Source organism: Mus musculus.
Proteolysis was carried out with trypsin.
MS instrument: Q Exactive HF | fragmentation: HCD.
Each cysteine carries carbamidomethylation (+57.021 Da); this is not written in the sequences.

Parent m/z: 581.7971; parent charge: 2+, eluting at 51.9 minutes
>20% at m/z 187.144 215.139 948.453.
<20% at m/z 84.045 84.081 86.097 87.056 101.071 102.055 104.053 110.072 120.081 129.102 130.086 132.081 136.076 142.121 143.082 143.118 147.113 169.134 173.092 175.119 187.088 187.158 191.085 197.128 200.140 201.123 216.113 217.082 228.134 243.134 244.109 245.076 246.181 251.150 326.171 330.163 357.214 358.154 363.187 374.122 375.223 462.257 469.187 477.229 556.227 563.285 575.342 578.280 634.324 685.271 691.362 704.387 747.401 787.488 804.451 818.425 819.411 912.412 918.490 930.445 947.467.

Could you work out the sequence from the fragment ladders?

A neutral mass of 1161.580 Da follows from the precursor at m/z 581.7971 with charge 2+.

y series read C-terminus first; origin at water plus a proton (19.018):
y1 147.113: +128.095 = K
y2 246.181: +99.068 = V
y3 375.223: +129.042 = E
y4 462.257: +87.034 = S
y5 575.342: +113.085 = L/I
y6 704.387: +129.045 = a mass that would fit E
y7 819.411: +115.024 = D
y8 948.453: +129.042 = E
Last y -> MH+ (whole peptide): 214.13 = a gap consistent with L/I + T

Sequence with mass gaps: <214.13>ED<129.045>LSEVK. Leu and Ile weigh the same, so both are written L.

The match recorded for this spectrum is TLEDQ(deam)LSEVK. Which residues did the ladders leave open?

TL accounts for the 214.13 gap (calc. 214.132).
Q(deam) accounts for the 129.045 gap (calc. 129.043).
Whole peptide: calculated 1161.576 Da, measured 1161.580.

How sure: 99%
Fragment assignments: {"147.113": "y1", "246.181": "y2", "375.223": "y3", "462.257": "y4", "575.342": "y5", "704.387": "y6", "819.411": "y7", "948.453": "y8", "215.139": "b2", "129.102": "y1-H2O", "130.086": "y1-NH3", "357.214": "y3-H2O", "930.445": "y8-H2O", "197.128": "b2-H2O", "326.171": "b3-H2O", "187.144": "a2", "201.123": "internal-LS", "217.082": "internal-SE", "243.134": "internal-LE", "245.076": "internal-ED", "374.122": "internal-EDQ(deam)", "84.045": "imm. E-H2O", "84.081": "imm. K-NH3", "86.097": "imm. L/I", "102.055": "imm. E"}